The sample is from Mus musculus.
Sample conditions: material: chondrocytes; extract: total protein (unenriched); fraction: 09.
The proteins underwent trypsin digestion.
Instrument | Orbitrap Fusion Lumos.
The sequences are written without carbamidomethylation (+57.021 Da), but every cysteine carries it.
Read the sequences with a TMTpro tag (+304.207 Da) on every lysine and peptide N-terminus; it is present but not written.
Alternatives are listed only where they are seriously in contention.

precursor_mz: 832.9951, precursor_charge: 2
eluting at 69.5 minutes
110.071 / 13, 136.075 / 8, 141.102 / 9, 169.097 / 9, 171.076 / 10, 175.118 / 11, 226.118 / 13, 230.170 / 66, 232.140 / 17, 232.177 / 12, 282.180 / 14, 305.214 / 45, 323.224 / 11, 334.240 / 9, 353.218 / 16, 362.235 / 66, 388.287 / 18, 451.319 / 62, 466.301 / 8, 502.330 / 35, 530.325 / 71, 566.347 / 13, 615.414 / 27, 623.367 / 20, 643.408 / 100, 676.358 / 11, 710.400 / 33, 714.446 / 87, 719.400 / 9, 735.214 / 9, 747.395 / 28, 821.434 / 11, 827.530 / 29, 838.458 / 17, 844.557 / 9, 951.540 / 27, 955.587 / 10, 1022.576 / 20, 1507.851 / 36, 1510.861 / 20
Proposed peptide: GPALAIQSGDK - 99%
Modifications: only the fixed ones
Chemical formula: C61[13C]14H127N15[15N]4O22
Error: +0.1 ppm
Share of listed intensity explained: 71%
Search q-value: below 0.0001
Measured neutral mass: 1663.976 Da
Fragment ions: b4 at 643.408, b5 at 714.446, b3 at 530.325, b1 at 362.235, y1 at 451.319, cleaved tag at 305.214, a3 at 502.330, y4 at 710.400, b6 at 827.530, a4 at 615.414, y6 at 951.540, y7 at 1022.576, y3 at 623.367, y5 at 838.458, int PALA at 353.218, int PAL at 282.180, y2 at 566.347, y5-NH3 at 821.434, b7 at 955.587, a1 at 334.240, int PA-CO at 141.102, int PA at 169.097, int PALAI at 466.301